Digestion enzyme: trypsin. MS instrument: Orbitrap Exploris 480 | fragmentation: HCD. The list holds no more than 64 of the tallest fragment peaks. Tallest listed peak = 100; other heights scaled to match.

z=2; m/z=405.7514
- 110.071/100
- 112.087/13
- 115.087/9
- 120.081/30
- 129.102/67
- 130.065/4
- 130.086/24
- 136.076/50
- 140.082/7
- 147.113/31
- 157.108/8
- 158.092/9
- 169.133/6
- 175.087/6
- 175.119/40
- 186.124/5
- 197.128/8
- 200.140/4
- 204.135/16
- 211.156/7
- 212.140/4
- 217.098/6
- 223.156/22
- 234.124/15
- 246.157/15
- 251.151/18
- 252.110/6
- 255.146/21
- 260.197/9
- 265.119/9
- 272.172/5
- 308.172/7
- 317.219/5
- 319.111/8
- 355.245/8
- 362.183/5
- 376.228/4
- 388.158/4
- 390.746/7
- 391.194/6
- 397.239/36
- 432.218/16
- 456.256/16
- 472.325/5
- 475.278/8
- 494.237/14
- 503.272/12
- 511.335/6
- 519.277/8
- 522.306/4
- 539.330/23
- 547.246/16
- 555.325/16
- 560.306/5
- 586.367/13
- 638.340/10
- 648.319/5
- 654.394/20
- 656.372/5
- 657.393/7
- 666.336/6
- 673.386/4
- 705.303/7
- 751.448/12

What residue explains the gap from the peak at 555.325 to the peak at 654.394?
They sit 99.069 apart, and that matches valine (V) (residue mass 99.068).

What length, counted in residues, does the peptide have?
Residue count: 7.

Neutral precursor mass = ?
809.488 Da, found by subtracting 1.00728 from the m/z and multiplying the difference by 2.

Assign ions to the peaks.
175.12 y1 +R | 272.17 y2 +P | 456.26 y4 +PS | 555.33 y5 +V | 654.39 y6 +V | 355.25 b3 +RVV | 539.33 b5 +PS | 157.11 y1-H2O | 158.09 y1-NH3 | 255.15 y2-NH3 | 522.31 b5-NH3 | 511.34 a5 | 397.24 parent-NH3²⁺ | 112.09 immonium R-NH3

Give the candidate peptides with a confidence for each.
RVVPSPR
Match confidence: 0.98
Close rivals: none

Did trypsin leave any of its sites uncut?
1 altogether: after R1.